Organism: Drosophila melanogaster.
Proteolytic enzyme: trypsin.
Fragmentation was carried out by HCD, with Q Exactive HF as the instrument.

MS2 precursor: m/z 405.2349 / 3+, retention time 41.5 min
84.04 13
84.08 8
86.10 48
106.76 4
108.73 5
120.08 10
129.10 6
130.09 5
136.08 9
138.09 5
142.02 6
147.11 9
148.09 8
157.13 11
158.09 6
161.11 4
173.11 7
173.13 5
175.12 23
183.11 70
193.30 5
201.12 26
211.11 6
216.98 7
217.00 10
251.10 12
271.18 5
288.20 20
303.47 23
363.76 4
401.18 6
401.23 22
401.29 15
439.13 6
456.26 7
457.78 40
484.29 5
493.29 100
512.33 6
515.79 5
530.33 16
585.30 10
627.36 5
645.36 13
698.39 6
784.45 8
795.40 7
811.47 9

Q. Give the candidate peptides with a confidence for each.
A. {"EVALRDELLR": "firm"}

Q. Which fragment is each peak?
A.
84.04: imm(E-H2O)
86.10: imm(L/I)
158.09: y1-NH3
175.12: y1
201.12: a2
211.11: b2-H2O
271.18: y2-NH3
288.20: y2
401.18: int. RDE
401.23: y6^2+
401.29: y3
456.26: int. ALRD
457.78: y7^2+
484.29: y8-H2O^2+
493.29: y8^2+
530.33: y4
645.36: y5
795.40: b7-H2O

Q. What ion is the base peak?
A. m/z 493.29 is due to y8^2+, that is, the last 8 residues (ALRDELLR), charge 2+.

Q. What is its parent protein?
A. Karst, isoform E (kst, A8JNJ6), residues 432 to 441.

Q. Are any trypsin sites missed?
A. 1, located after R5.

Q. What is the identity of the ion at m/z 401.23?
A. At m/z 401.23: y6^2+, corresponding to the last 6 residues (RDELLR), charge 2+.